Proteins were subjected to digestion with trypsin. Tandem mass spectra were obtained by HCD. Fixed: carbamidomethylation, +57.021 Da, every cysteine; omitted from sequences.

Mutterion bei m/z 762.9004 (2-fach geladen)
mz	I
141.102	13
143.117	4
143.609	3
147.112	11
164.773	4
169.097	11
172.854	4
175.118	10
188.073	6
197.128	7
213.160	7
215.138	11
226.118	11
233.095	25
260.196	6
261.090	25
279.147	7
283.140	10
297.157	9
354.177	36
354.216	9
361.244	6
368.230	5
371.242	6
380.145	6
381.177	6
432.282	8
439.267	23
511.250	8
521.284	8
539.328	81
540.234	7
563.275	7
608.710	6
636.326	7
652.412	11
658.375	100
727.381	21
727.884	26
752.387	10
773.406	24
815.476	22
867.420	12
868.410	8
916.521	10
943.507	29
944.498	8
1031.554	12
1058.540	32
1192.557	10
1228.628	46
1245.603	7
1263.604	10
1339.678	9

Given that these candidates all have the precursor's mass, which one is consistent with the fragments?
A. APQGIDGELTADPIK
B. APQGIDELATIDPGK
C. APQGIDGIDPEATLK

APQGIDGIDPEATLK, candidate C.

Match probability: 0.99
Annotation:
y1 147.112
y2 260.196
y3 361.244
y4 432.282
y6 658.375
y7 773.406
y9 943.507
y10 1058.540
y12 1228.628
y14(2+) 727.381
b2 169.097
b3 297.157
b4 354.177
b8 752.387
b9 867.420
y13-NH3 1339.678
b3-H2O 279.147
a2 141.102
internal-TL-H2O 197.128
internal-TL 215.138
internal-PQ 226.118
internal-PQG 283.140
internal-PQGID 511.250
y14(2+) 13C 727.884